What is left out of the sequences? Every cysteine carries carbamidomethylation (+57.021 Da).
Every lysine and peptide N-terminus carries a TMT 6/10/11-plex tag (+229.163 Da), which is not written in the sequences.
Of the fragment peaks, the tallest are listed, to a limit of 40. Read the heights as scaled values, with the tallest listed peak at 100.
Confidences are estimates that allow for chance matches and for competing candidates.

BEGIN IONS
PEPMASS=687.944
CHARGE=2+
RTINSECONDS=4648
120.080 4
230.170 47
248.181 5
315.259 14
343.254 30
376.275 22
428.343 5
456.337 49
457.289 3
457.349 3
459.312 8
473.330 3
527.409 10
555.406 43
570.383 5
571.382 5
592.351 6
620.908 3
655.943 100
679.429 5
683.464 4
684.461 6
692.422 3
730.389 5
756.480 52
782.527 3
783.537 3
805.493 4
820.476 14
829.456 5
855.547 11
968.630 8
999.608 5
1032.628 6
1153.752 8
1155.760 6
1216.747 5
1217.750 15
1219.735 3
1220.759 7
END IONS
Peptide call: LLVPSLM(ox)K
Reliability: 90%
Cleavages seen: 4 of 7; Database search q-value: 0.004; Measured neutral mass: 1373.873 Da
Peaks accounted for:
* 230.170 = tag ion
* 315.259 = a1
* 343.254 = b1
* 376.275 = y1
* 428.343 = a2
* 456.337 = b2
* 459.312 = y2-CH4SO
* 527.409 = a3
* 555.406 = b3
* 655.943 = prec-CH4SO++
* 679.429 = prec-NH3++
* 756.480 = y5-CH4SO
* 820.476 = y5
* 855.547 = y6-CH4SO
* 968.630 = y7-CH4SO
* 999.608 = b7
* 1032.628 = y7

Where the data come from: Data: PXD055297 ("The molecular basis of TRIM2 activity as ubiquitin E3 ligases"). The study's record names Homo sapiens and Mus musculus. Conditions of this sample: method: TMT isobaric labelling, high pH reversed-phase fractionation, nanoLC-MS/MS DDA; fraction: fraction 7. Proteins were proteolysed with trypsin. Dissociation method: HCD.